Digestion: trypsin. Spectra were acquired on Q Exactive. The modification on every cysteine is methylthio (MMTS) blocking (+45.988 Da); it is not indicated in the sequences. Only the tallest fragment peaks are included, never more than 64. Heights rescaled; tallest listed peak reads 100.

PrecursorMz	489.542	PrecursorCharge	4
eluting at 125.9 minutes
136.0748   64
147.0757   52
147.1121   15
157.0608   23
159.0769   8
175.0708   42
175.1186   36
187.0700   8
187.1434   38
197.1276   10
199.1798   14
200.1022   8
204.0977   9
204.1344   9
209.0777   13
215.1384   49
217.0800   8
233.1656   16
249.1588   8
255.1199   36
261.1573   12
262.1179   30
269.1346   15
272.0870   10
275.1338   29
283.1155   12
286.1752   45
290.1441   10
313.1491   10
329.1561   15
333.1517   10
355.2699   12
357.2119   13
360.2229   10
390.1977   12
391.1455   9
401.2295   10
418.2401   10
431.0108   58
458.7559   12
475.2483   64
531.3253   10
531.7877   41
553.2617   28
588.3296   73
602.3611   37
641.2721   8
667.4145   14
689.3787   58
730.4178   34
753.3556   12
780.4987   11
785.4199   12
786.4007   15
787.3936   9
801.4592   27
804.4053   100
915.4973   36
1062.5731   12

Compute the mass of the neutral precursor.
Mass (neutral) 1954.139 Da, computed as (m/z − 1.00728) × 4.

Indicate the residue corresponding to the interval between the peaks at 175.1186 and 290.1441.
A gap of 115.0255 fits aspartate (D), residue mass 115.0269.

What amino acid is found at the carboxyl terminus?
Arginine (R).

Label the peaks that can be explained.
175.1186 is y_1 | 290.1441 is y_2 | 313.1491 is internal-PSQ | 355.2699 is b_3 | 357.2119 is internal-LKD | 401.2295 is y_7 2+ | 418.2401 is y_3 | 531.3253 is y_4 | 531.7877 is y_9 2+ | 588.3296 is y_10 2+ | 602.3611 is y_5 | 667.4145 is b_6 | 730.4178 is y_6 | 780.4987 is b_7 | 801.4592 is y_7 | 915.4973 is y_8 | 1062.5731 is y_9

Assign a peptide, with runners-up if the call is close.
LKIPSQLIFNAQALKDR
Assignment confidence: very high, 99%

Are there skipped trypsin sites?
2: after K2 and K15.

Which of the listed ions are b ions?
b3, b6 and b7.

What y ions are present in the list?
y1, y2, y3, y4, y5, y6, y7, y8, y9 and y10.

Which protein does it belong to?
Nucleoporin NUP145 (NUP145, P49687), residues 1136 to 1152.